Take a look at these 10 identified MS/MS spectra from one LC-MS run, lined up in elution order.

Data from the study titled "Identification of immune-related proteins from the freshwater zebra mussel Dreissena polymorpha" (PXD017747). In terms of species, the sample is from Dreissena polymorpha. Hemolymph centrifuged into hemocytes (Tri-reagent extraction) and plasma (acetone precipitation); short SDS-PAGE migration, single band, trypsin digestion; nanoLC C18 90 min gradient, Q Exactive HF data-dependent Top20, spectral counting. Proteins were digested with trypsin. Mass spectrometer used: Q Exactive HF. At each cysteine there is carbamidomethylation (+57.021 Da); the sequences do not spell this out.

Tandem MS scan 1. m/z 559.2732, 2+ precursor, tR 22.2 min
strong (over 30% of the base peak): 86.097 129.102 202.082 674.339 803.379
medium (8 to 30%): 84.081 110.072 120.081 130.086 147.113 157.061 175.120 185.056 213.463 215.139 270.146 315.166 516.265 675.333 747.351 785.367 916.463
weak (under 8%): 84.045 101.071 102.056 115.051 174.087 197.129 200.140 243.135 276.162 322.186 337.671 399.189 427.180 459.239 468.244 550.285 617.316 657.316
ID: SNLEGTGHFR
Estimated confidence: confident
Competing matches: none
Explained intensity: 64%
Neutral mass: 1116.532 Da
Ion assignments:
84.045,E-H2O immonium
86.097,L/I immonium
102.056,E immonium
110.072,H immonium
120.081,F immonium
174.087,a2
175.120,y1
185.056,b2-NH3
202.082,b2
215.139,internal-LE-CO
243.135,internal-LE
315.166,b3
322.186,y2
337.671,y6^2+
427.180,b4-NH3
459.239,y3
516.265,y4
617.316,y5
657.316,y6-NH3
674.339,y6
785.367,y7-H2O
803.379,y7
916.463,y8

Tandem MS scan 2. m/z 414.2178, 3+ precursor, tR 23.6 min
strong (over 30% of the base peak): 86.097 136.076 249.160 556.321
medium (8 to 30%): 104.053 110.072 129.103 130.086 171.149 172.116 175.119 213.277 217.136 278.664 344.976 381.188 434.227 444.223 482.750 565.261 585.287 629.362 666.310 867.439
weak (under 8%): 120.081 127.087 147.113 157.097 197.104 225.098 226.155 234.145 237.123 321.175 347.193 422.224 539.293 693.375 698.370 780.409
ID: IYPSSHPNGIR
Estimated confidence: confident
Competing matches: none
Explained intensity: 63%
Neutral mass: 1239.632 Da
Ion assignments:
86.097,L/I immonium
110.072,H immonium
136.076,Y immonium
175.119,y1
197.104,internal-SH-CO
225.098,internal-SH
249.160,a2
278.664,y5^2+
347.193,y6^2+
434.227,y8^2+
482.750,y9^2+
539.293,y5-NH3
556.321,y5
693.375,y6
780.409,y7
867.439,y8
Probable second peptide in the scan: MLYTSSK/2 at m/z 415.21, with y1 147.113, y2 234.145, y3 321.175, y4 422.224, y5 585.287, y6 698.370

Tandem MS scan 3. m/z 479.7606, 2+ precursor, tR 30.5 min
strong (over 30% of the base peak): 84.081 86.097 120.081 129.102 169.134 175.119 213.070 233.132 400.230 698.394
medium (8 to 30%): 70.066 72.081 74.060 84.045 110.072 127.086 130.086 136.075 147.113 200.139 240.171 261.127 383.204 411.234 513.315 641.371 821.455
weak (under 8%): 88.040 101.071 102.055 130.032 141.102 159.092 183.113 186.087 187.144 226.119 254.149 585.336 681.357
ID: M[Oxidation]IGQIPQR
Estimated confidence: confident
Competing matches: none
Explained intensity: 51%
Neutral mass: 957.507 Da
Ion assignments:
70.066,P immonium
84.045,Q-NH3 immonium
86.097,L/I immonium
101.071,Q immonium
175.119,y1
186.087,internal-GQ
226.119,internal-PQ
233.132,a2
254.149,b3-CH4SO
261.127,b2
383.204,y3-NH3
400.230,y3
513.315,y4
641.371,y5
698.394,y6

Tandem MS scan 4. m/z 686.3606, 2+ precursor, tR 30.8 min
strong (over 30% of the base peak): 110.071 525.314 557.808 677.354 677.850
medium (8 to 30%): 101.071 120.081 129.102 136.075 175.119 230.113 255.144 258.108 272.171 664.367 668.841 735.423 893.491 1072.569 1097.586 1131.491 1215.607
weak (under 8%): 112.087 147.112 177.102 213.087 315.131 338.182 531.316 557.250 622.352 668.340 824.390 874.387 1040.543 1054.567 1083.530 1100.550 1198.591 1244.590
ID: QEGFGTARPGVPR
Estimated confidence: probable
Competing matches: none
Explained intensity: 66%
Neutral mass: 1370.707 Da
Ion assignments:
101.071,a1
112.087,R-NH3 immonium
120.081,F immonium
175.119,y1
230.113,a2
255.144,y2-NH3
258.108,b2
272.171,y2
315.131,b3
525.314,y5
557.808,y11^2+
677.354,p-H2O^2+
677.850,p-NH3^2+
735.423,y7-NH3
893.491,y9-NH3
1083.530,b11-NH3
1097.586,y11-NH3
1100.550,b11

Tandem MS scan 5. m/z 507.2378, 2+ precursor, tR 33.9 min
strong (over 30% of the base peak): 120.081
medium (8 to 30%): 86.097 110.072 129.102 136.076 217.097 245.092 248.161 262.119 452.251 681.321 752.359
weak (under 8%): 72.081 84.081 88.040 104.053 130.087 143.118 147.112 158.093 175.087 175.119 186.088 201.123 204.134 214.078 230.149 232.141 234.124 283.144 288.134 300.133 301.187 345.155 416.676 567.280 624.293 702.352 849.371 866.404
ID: FNAGGDGFTK
Estimated confidence: confident
Competing matches: none
Explained intensity: 68%
Neutral mass: 1012.461 Da
Ion assignments:
84.081,K-NH3 immonium
88.040,D immonium
120.081,F immonium
129.102,y1-H2O
130.087,y1-NH3
147.112,y1
158.093,internal-NA-CO
186.088,internal-NA
230.149,y2-H2O
234.124,a2
245.092,b2-NH3
248.161,y2
262.119,b2
300.133,internal-NAGG
452.251,y4
567.280,y5
624.293,y6
681.321,y7
752.359,y8
849.371,y9-NH3
866.404,y9

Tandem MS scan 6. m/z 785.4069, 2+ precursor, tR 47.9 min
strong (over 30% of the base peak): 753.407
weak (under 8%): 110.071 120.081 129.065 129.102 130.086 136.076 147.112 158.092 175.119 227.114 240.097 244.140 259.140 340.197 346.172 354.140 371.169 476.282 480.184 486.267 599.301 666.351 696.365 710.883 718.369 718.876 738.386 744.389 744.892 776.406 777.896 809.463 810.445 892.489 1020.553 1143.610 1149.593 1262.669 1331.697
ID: SRIEQM[Oxidation]LGYLSTR
Estimated confidence: confident
Competing matches: none
Explained intensity: 77%
Neutral mass: 1568.799 Da
Ion assignments:
136.076,Y immonium
158.092,y1-NH3
175.119,y1
227.114,b2-NH3
244.140,b2
259.140,y2-NH3
340.197,b3-NH3
346.172,y3-NH3
476.282,y4
486.267,b4
696.365,y6
753.407,p-CH4SO^2+
776.406,p-H2O^2+
810.445,b7-CH4SO
892.489,y8-CH4SO
1020.553,y9-CH4SO
1143.610,b10-CH4SO
1149.593,y10-CH4SO
1262.669,y11-CH4SO
1331.697,b12-CH4SO

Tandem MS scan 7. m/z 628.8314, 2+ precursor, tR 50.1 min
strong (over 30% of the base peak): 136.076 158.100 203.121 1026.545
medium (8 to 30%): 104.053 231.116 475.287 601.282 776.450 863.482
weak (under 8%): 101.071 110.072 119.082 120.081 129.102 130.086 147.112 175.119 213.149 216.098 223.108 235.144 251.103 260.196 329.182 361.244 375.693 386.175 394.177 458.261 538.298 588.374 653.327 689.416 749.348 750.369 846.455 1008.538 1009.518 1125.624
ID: MVYSSTLNTLK
Estimated confidence: confident
Competing matches: none
Explained intensity: 79%
Neutral mass: 1255.648 Da
Ion assignments:
104.053,M immonium
129.102,y1-H2O
130.086,y1-NH3
136.076,Y immonium
147.112,y1
203.121,a2
216.098,internal-NT
223.108,internal-YS-CO
231.116,b2
251.103,internal-YS
260.196,y2
329.182,internal-TLN
361.244,y3
394.177,b3
458.261,y4-NH3
475.287,y4
588.374,y5
689.416,y6
776.450,y7
846.455,y8-NH3
863.482,y8
1008.538,y9-H2O
1009.518,y9-NH3
1026.545,y9

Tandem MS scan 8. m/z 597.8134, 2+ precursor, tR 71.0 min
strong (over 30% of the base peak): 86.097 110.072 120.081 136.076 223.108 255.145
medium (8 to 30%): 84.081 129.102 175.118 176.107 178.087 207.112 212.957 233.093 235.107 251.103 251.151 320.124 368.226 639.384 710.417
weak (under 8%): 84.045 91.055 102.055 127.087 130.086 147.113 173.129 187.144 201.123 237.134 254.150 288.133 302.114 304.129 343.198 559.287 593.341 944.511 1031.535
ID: YSSFAGTLIHV
Estimated confidence: confident
Competing matches: none
Explained intensity: 77%
Neutral mass: 1193.612 Da
Ion assignments:
86.097,L/I immonium
110.072,H immonium
120.081,F immonium
136.076,Y immonium
207.112,internal-SF-CO
223.108,a2
233.093,b2-H2O
235.107,internal-SF
237.134,y2-H2O
251.103,b2
251.151,internal-IH
255.145,y2
320.124,b3-H2O
343.198,internal-AGTL
368.226,y3
639.384,y6
710.417,y7
944.511,y9
1031.535,y10

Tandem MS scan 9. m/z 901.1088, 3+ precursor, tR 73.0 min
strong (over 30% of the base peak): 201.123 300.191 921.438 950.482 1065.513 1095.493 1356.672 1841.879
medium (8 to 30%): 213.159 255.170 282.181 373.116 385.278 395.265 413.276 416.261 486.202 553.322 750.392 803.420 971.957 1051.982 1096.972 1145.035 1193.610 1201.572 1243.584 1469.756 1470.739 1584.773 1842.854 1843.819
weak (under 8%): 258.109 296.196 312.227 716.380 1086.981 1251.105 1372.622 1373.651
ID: TVVLVSCTPCDIYKDFSYHQLR
Estimated confidence: confident
Competing matches: none
Explained intensity: 86%
Neutral mass: 2700.305 Da
Ion assignments:
201.123,b2
213.159,internal-VL
282.181,b3-H2O
300.191,b3
312.227,internal-VVL
373.116,internal-PCD
385.278,a4
395.265,b4-H2O
413.276,b4
416.261,y3
486.202,internal-PCDI
553.322,y4
716.380,y5
803.420,y6
921.438,y14^2+
950.482,y7
971.957,y15^2+
1051.982,y16^2+
1065.513,y8
1086.981,y17-NH3^2+
1095.493,y17^2+
1145.035,y18^2+
1193.610,y9
1201.572,y19^2+
1251.105,y20^2+
1356.672,y10
1469.756,y11
1584.773,y12
1841.879,y14

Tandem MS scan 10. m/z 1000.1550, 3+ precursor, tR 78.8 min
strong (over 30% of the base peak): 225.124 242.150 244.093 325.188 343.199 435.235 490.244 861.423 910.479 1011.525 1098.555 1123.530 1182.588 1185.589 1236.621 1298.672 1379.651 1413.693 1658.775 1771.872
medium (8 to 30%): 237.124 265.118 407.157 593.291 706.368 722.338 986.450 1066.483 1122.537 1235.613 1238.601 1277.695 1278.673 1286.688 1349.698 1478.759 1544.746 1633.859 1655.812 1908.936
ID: LQTYEPLNMHINMDISSTGGTFLPYR
Estimated confidence: confident
Competing matches: none
Explained intensity: 65%
Neutral mass: 2997.443 Da
Ion assignments:
225.124,b2-NH3
237.124,internal-TY-CO
242.150,b2
265.118,internal-TY
325.188,b3-H2O
343.199,b3
435.235,y3
593.291,y11^2+
706.368,internal-PLNMHI
910.479,y8
1011.525,y9
1098.555,y10
1182.588,y21^2+
1185.589,y11
1238.601,y22-NH3^2+
1298.672,y12
1413.693,y13
1544.746,y14
1658.775,y15
1771.872,y16
1908.936,y17